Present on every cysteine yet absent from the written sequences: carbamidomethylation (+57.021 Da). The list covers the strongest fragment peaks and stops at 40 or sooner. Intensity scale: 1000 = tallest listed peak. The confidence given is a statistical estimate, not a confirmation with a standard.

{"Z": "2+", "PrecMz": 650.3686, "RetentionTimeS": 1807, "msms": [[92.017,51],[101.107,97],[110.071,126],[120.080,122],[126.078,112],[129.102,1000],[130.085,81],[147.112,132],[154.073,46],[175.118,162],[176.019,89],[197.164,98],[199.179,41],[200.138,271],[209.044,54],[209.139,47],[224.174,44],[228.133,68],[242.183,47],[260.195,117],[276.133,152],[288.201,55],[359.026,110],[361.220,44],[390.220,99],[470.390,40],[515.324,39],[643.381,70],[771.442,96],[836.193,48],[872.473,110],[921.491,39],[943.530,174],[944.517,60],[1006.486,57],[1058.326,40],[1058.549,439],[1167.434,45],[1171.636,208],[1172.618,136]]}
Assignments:
101.107  a1
175.118  y1
224.174  b2-18
242.183  b2
288.201  y2
515.324  y4
643.381  y5
771.442  y6
872.473  y7
943.530  y8
1058.549  y9
1171.636  y10
Hits:
1. KLDATQQNLLR - 99%
PTMs: none
Chemical formula: C55H98N18O18
Calculated mass: 1298.7306 Da
Share of listed intensity explained: 32%
Backbone bonds with an ion: 9 of 10
Source protein: Chromosome partition protein Smc (smc, A0A0K2G869)
Protein's organism: Nitrospira moscoviensis
Order not shown by the fragments: N8-L9

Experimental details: The sample was taken from Nitrospira moscoviensis. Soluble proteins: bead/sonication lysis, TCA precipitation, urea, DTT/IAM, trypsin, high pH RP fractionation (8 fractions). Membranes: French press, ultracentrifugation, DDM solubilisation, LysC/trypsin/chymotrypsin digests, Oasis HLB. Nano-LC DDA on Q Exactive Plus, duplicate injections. Recorded for this sample: run type: fraction series; strain: M-1; genome: NZ_CP011801.1; material: cells; medium: NOB mineral salts medium with nitrite; setting: membrane bioreactor, steady state; extract: soluble protein fraction, high pH reversed-phase fractionated; fraction: high pH fraction 4. Enzyme used for proteolysis: trypsin.